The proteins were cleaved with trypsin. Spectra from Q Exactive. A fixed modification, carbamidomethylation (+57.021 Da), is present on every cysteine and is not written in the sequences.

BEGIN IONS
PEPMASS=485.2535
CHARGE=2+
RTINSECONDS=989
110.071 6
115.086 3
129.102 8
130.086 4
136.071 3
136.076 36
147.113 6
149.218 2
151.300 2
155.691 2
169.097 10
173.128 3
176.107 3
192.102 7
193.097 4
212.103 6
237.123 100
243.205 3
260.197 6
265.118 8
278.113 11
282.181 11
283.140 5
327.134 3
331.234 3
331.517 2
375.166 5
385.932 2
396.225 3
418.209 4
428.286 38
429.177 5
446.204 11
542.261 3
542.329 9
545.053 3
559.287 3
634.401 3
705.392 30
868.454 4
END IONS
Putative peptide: TYYNPALK
P(correct): 99%
Mods: none
Monoisotopic mass: 968.4967 Da
Intensity explained: 84%
Backbone bonds with an ion: 7 of 7
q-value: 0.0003
Order not fixed by the main ion series: none
Peak assignments: 237.123 = a2, 428.286 = y4, 136.076 = Y immonium, 705.392 = y6, 278.113 = internal YN, 446.204 = internal YNPA, 282.181 = internal PAL, 169.097 = internal PA, 542.329 = y5, 265.118 = b2, 129.102 = y1-H2O, 260.197 = y2, 147.113 = y1, 212.103 = internal NP, 283.140 = internal NPA, 375.166 = internal YNP, 868.454 = y7, 130.086 = y1-NH3, 331.234 = y3, 327.134 = internal YY, 396.225 = internal NPAL